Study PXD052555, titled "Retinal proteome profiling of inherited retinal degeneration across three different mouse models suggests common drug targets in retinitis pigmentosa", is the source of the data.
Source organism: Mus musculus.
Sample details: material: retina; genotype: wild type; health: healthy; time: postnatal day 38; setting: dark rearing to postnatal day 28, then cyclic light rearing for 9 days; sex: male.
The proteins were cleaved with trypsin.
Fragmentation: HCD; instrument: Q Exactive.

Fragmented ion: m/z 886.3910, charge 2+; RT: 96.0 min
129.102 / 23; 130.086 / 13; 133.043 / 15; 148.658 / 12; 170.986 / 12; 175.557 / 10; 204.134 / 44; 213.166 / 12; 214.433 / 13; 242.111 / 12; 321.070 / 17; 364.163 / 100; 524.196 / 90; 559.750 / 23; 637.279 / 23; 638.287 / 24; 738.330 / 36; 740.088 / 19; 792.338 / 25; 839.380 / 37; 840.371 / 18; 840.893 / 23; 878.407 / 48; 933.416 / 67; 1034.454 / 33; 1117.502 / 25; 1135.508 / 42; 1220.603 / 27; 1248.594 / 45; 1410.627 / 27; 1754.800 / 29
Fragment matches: 129.102 = y1-18 | 130.086 = y1-17 | 133.043 = Imm-C(cam) | 204.134 = y2 | 321.070 = int. C[Carbamidomethyl]C[Carbamidomethyl] | 364.163 = y3 | 524.196 = y4 | 559.750 = b9-17(2+) | 637.279 = y5 | 738.330 = y6 | 839.380 = y7 | 933.416 = b7 | 1034.454 = b8 | 1117.502 = b9-18 | 1135.508 = b9 | 1248.594 = b10
Leading candidate: [Gln->pyro-Glu]-QFRNC[Carbamidomethyl]MLTTLC[Carbamidomethyl]C[Carbamidomethyl]GK
P(correct): 0.90
Other possibilities: none close
Molecular formula: C72H118N22O22S4
Theoretical neutral mass: 1770.7674 Da
Explained intensity: 67%
Protein match: Rhodopsin (Rho, P15409)
Taxon: Mus musculus
Precursor neutral mass: 1770.767 Da
Residues whose order the peaks leave open: Q1-L7, G13-K14